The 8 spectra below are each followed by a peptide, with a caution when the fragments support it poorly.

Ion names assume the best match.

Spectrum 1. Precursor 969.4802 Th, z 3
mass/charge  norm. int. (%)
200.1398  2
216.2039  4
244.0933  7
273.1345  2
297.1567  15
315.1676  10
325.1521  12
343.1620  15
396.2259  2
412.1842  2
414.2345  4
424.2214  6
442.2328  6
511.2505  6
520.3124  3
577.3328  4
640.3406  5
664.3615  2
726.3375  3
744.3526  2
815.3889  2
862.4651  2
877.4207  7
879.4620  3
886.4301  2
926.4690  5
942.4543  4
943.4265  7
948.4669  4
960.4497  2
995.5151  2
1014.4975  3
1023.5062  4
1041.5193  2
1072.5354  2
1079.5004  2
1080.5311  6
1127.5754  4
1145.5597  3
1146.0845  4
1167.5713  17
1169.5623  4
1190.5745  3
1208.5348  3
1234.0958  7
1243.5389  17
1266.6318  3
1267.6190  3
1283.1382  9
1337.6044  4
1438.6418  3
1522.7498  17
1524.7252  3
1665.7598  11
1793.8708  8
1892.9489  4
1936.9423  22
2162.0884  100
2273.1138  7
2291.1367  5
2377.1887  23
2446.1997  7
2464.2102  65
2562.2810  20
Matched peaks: 520.31 (y4), 577.33 (y5), 664.36 (y6), 879.46 (y9), 1023.51 (y11), 1080.53 (y12), 1167.57 (y13), 1266.63 (y14), 1522.75 (y17), 1793.87 (y19), 1892.95 (y20), 2162.09 (y23), 2377.19 (y25), 2464.21 (y26), 244.09 (b3), 343.16 (b4), 442.23 (b5), 744.35 (b8), 942.45 (b10), 1072.54 (y23-H2O++), 2273.11 (y24-NH3), 2446.20 (y26-H2O), 325.15 (b4-H2O), 424.22 (b5-H2O), 511.25 (b6-H2O), 726.34 (b8-H2O), 315.17 (a4), 414.23 (a5), 640.34 (internal PTAVRN[+0.9840])
Match: EGGVVSSQPTAVRN[+0.9840]GQAVSGGSSGASGPYIK picked at isotope +1, probability 85% or something unlisted, probability 15%
Matched intensity: 65%
Bonds covered: 17 of 30
Organism: Danio rerio
Neutral mass: 2905.419 Da (M+1 peak)

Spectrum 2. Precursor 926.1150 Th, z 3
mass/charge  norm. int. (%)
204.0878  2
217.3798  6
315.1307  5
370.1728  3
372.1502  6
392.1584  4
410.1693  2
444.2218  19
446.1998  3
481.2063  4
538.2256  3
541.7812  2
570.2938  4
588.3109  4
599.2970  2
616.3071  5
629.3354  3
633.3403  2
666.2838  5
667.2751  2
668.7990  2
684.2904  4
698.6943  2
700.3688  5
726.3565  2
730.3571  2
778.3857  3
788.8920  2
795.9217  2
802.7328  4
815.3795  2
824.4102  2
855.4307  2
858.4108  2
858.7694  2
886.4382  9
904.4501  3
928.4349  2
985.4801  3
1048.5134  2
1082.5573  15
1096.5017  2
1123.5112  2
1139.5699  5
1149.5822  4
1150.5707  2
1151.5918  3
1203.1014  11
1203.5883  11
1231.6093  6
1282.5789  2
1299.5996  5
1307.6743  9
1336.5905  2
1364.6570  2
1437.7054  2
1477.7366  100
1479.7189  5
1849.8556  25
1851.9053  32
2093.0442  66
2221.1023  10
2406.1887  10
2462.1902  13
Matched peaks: 444.22 (y4), 629.34 (y6), 700.37 (y7), 886.44 (y9), 1082.56 (y11), 541.78 (y11++), 1139.57 (y12), 570.29 (y12++), 1307.67 (y14), 1477.74 (y16), 795.92 (y17++), 824.41 (y18++), 2093.04 (y22), 2221.10 (y24), 1203.10 (y26++), 2462.19 (y27), 1231.61 (y27++), 315.13 (b3), 372.15 (b4), 684.29 (b8), 1299.60 (b14), 730.36 (y16-H2O++), 538.23 (b6-H2O), 666.28 (b8-H2O), 667.28 (b8-NH3), 1282.58 (b14-NH3), 370.17 (internal QGPS), 446.20 (internal P[+15.9949]GFQ), 616.31 (internal P[+15.9949]GFQGL)
Match: GEQGPSGAP[+15.9949]GFQGLP[+15.9949]GPAGPVGEAGKPGDR, probability 35% or something unlisted, probability 65%
Neutral mass: 2775.323 Da

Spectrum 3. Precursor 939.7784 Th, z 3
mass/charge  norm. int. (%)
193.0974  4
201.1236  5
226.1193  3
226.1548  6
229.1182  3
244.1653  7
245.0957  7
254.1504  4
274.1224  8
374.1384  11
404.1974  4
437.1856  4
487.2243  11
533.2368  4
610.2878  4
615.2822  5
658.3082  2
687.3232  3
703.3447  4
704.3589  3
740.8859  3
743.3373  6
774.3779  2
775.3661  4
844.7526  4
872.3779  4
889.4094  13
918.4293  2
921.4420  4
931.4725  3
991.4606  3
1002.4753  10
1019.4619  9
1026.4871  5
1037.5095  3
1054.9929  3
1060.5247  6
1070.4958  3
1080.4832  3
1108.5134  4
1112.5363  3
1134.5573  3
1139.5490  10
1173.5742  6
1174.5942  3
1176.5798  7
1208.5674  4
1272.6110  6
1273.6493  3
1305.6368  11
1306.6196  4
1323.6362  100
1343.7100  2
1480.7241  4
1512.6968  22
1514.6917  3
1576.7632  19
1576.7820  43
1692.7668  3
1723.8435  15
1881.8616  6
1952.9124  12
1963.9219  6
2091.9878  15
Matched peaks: 244.17 (y2), 404.20 (y3), 533.24 (y4), 703.34 (y6), 774.38 (y7), 889.41 (y8), 1002.48 (y9), 1139.55 (y10), 1323.64 (y12), 1576.78 (y15), 1723.84 (y16), 1054.99 (y19++), 226.15 (y2-H2O), 615.28 (y5-NH3), 872.38 (y8-NH3), 1208.57 (y11-H2O), 1305.64 (y12-H2O), 1306.62 (y12-NH3), 918.43 (y17-NH3++), 1963.92 (y18-NH3), 2091.99 (y19-NH3), 193.10 (a2), 201.12 (internal LD-CO), 229.12 (internal LD), 245.10 (internal PM[+15.9949]), 254.15 (internal PGV), 374.14 (internal PM[+15.9949]E), 487.22 (internal PM[+15.9949]EI), 743.34 (internal PM[+15.9949]EIQQ)
Match: GYPM[+15.9949]EIQQEFPGVPSHLDAAVEC[+57.0215]PK picked at isotope +2, probability 90% or GYP[+15.9949]MEIQQEFPGVPSHLDAAVEC[+57.0215]PK picked at isotope +2, probability 10%
These differ only in where the modification sits.
Matched intensity: 63%
Bonds covered: 12 of 24
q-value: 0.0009
Organism: Danio rerio
Neutral mass: 2816.313 Da (M+2 peak)

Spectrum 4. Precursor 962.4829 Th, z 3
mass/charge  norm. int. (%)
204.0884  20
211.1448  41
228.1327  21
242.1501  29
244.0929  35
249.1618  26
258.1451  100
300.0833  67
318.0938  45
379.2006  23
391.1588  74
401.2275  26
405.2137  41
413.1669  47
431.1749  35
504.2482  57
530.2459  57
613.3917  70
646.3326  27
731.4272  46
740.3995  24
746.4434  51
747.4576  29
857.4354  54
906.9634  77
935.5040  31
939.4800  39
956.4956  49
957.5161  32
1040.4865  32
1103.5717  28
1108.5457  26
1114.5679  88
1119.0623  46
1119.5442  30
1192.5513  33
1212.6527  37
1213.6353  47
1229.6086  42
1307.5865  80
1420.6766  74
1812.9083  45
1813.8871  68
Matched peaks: 857.44 (y7), 956.50 (y8), 1114.57 (y10), 1812.91 (y17), 906.96 (y17++), 318.09 (b3), 431.17 (b4), 530.25 (b5), 258.15 (y2-H2O), 939.48 (y8-NH3), 1119.54 (y20-H2O++), 300.08 (b3-H2O), 413.17 (b4-H2O)
Match: DDSLVVEWKPPVYNGASAVTGYFIEK picked at isotope +1, probability 70% or DDSLVVEWKPPVYN[+0.9840]GASAVTGYFIEK, probability 15%
The 1 Da shift has two readings: isotope or deamidation.
Organism: Danio rerio
Neutral mass: 2884.427 Da (M+1 peak)

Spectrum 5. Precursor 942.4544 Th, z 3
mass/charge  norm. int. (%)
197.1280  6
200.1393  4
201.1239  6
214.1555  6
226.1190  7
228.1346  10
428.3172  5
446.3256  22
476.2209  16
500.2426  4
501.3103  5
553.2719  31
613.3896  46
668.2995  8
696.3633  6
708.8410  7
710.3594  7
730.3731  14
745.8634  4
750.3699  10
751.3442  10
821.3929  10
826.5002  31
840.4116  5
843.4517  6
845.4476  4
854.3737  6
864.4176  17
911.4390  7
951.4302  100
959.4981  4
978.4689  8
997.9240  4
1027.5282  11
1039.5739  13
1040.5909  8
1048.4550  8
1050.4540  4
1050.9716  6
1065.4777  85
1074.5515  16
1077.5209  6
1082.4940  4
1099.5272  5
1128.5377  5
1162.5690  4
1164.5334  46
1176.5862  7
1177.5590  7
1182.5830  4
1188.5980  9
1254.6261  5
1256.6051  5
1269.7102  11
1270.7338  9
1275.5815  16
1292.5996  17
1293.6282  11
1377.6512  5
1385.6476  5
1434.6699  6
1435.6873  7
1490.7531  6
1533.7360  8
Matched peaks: 553.27 (y4), 668.30 (y5), 854.37 (y6), 951.43 (y7), 476.22 (y7++), 1065.48 (y8), 1164.53 (y9), 1292.60 (y10), 751.34 (b7), 864.42 (b8), 1074.55 (b10), 1377.65 (b13), 1434.67 (b14), 1533.74 (b15), 1048.46 (y8-NH3), 1275.58 (y10-NH3), 708.84 (b14-H2O++), 1128.54 (b21-NH3++), 200.14 (internal VQ-CO), 201.12 (internal LS), 228.13 (internal VQ)
Match: [+43.0058]-APSDLSHLPISDTGVQVNPWDYSQR, probability 60% or something unlisted, probability 40%
Neutral mass: 2824.341 Da

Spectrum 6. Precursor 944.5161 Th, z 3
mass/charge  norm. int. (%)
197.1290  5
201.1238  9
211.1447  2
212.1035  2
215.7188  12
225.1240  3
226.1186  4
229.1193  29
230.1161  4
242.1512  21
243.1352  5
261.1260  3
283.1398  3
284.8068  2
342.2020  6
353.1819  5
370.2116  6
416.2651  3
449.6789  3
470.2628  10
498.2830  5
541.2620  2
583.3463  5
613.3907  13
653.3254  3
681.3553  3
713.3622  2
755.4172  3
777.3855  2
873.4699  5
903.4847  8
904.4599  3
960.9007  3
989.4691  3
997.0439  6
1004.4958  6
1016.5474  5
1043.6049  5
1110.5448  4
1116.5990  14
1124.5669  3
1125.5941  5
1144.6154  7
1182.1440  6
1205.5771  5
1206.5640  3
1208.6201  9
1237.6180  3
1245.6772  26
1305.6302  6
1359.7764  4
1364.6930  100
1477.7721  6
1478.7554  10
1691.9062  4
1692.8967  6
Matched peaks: 1016.55 (y8), 1364.69 (y11), 1477.77 (y12), 1691.91 (y14), 997.04 (y17++), 1245.68 (y21++), 229.12 (b2), 342.20 (b3), 470.26 (b4), 583.35 (b5), 1116.60 (y19-NH3++), 201.12 (a2), 211.14 (internal LP), 225.12 (internal EI-H2O), 242.15 (internal IQ), 243.14 (internal EI), 370.21 (internal QLQ), 1692.90 (y14 M+1)
Match: VEIQLQQSTITLLPGH[+57.0215]IWEVQVDK, probability 35% or something unlisted, probability 65%
Neutral mass: 2830.526 Da

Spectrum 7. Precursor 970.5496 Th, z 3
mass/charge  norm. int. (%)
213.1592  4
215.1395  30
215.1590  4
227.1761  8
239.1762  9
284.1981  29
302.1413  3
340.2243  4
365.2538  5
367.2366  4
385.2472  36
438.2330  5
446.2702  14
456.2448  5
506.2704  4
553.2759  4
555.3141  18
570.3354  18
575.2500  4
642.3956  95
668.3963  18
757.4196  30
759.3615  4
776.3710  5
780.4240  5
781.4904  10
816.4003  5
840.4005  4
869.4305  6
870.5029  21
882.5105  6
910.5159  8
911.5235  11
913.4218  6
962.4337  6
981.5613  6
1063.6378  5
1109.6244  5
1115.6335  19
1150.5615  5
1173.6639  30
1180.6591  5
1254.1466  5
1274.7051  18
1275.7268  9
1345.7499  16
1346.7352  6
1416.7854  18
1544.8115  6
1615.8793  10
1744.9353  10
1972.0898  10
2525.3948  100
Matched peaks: 446.27 (y3), 642.40 (y5), 757.42 (y6), 870.50 (y7), 1173.66 (y10), 1274.71 (y11), 1345.75 (y12), 1416.79 (y13), 1615.88 (y15), 1744.94 (y16), 2525.39 (y24), 284.20 (b3), 385.25 (b4), 367.24 (b4-H2O), 213.16 (internal LV), 215.14 (internal LT), 227.18 (internal LL), 456.24 (internal PGTSL), 555.31 (internal PGTSLV)
Match: GLLTPGTSLVLLEAQAATGFVIDPVK[+57.0215]NK, probability 35% or something unlisted, probability 65%
Neutral mass: 2908.627 Da

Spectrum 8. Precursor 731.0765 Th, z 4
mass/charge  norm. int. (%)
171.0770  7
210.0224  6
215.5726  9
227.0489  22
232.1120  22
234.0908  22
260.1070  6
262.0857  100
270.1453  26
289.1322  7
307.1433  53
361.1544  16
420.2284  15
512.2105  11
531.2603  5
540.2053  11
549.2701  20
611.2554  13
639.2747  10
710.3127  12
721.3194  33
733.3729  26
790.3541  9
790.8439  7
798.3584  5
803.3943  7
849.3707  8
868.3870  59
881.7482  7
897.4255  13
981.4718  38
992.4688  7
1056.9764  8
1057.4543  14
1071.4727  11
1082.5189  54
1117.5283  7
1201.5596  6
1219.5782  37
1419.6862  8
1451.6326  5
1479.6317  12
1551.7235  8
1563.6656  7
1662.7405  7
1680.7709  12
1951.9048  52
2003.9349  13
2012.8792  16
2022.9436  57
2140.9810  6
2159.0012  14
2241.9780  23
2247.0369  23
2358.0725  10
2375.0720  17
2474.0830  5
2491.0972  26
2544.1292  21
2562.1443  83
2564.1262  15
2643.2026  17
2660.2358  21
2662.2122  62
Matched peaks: 307.14 (y2), 420.23 (y3), 549.27 (y4), 721.32 (y6), 868.39 (y7), 981.47 (y8), 1082.52 (y9), 1219.58 (y10), 1419.69 (y12), 2159.00 (y18), 2375.07 (y20), 262.09 (b2), 361.15 (b3), 289.13 (y2-H2O), 531.26 (y4-H2O), 1201.56 (y10-H2O), 2003.93 (y17-H2O), 2140.98 (y18-H2O), 2544.13 (y22-NH3), 2643.20 (y23-NH3), 234.09 (a2), 232.11 (internal C[+57.0215]V-CO), 260.11 (internal C[+57.0215]V)
Match: TC[+57.0215]VADESHAGC[+57.0215]EK[+57.0215]SLHTLFGDELC[+57.0215]K, probability 35% or TC[+57.0215]VADESH[+57.0215]AGC[+57.0215]EKSLHTLFGDELC[+57.0215]K, probability 20% or TC[+57.0215]VADESHAGC[+57.0215]E[+57.0215]KSLHTLFGDELC[+57.0215]K, probability 10% or TC[+57.0215]VAD[+57.0215]ESHAGC[+57.0215]EKSLHTLFGDELC[+57.0215]K, probability 5% or something unlisted, probability 30%
These differ only in where the modification sits.
Neutral mass: 2920.277 Da

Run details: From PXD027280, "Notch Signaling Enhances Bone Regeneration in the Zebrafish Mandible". Species sampled: Danio rerio. The protease here was trypsin. Mass spectrometer used: Q Exactive HF. The software merged each recognised isotope cluster into one peak at charge 1.